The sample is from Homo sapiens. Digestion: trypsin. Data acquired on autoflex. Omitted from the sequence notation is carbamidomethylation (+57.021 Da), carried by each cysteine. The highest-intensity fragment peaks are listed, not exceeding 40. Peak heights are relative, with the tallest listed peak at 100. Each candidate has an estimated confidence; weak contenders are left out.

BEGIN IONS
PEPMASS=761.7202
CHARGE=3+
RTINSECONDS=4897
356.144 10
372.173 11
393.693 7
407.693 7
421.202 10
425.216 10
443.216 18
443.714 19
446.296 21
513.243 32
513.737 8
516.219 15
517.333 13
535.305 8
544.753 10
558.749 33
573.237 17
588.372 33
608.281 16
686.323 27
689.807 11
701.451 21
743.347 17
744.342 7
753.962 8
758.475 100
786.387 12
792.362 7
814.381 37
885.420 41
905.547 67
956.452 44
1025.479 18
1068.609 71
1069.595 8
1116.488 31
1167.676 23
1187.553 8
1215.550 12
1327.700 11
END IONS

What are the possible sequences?
THNYGIGAAACVYFGIAASLVK
P(correct): 0.99

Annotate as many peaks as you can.
y8 at 758.475; y10 at 1068.609; y9 at 905.547; b10 at 956.452; b9 at 885.420; b8 at 814.381; b11²⁺ at 558.749; y6 at 588.372; b11 at 1116.488; b6 at 686.323; y11 at 1167.676; y7 at 701.451; y4 at 446.296; b9²⁺ iso1 at 443.714; b9²⁺ at 443.216; b7 at 743.347; b5 at 573.237; b12²⁺ at 608.281; b4 at 516.219; y5 at 517.333; b12 at 1215.550; a8 at 786.387; y12 at 1327.700; b7²⁺ at 372.173; b13²⁺ at 689.807; a12 at 1187.553; b8²⁺ at 407.693

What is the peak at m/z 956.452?
At m/z 956.452: b10, corresponding to the first 10 residues (THNYGIGAAA), charge 1+.

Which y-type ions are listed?
y4, y5, y6, y7, y8, y9, y10, y11 and y12.

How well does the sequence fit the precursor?
The m/z calculates to 761.7245, so the error is -5.7 ppm.